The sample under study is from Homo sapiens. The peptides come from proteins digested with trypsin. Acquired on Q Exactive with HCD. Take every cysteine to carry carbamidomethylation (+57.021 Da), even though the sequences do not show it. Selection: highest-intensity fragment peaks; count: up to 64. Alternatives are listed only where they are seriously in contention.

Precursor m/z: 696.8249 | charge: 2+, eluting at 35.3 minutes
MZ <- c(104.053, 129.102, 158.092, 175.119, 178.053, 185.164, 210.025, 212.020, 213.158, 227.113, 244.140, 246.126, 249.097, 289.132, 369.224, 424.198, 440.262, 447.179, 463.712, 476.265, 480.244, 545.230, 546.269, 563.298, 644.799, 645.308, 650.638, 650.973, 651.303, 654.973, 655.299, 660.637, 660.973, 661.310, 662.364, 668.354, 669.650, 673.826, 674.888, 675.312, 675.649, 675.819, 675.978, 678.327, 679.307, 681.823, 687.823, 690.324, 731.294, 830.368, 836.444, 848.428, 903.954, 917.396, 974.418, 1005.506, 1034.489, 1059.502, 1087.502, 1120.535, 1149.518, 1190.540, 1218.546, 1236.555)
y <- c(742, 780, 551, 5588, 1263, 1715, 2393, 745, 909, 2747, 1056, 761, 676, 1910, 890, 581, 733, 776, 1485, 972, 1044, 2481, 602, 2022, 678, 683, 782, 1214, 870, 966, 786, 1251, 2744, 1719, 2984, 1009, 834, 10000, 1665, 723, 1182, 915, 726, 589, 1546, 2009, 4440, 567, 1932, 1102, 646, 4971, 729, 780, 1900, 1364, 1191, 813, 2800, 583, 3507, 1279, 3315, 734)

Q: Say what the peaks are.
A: [(175.119, "y1"), (476.265, "y4"), (563.298, "y5"), (662.364, "y6"), (848.428, "y8"), (1034.489, "y10"), (1149.518, "y11"), (244.140, "b2"), (545.230, "b5"), (731.294, "b7"), (830.368, "b8"), (917.396, "b9"), (974.418, "b10"), (1087.502, "b11"), (1218.546, "b12"), (158.092, "y1-NH3"), (289.132, "y2-NH3"), (546.269, "y5-NH3"), (644.799, "y12-NH3^2+"), (227.113, "b2-NH3"), (1059.502, "a11"), (1190.540, "a12"), (687.823, "p-H2O^2+"), (104.053, "immonium M")]

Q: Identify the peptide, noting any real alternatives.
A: SRS(fo)GEGEVSGLMR 0.90

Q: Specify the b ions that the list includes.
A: b2, b5, b7, b8, b9, b10, b11 and b12.

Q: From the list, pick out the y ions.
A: y1, y4, y5, y6, y8, y10 and y11.

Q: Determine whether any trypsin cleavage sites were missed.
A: 1 left uncut: after R2.

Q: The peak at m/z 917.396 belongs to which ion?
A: The peak at m/z 917.396 is assigned to b9, which represents the first 9 residues (SRSGEGEVS), charge 1+.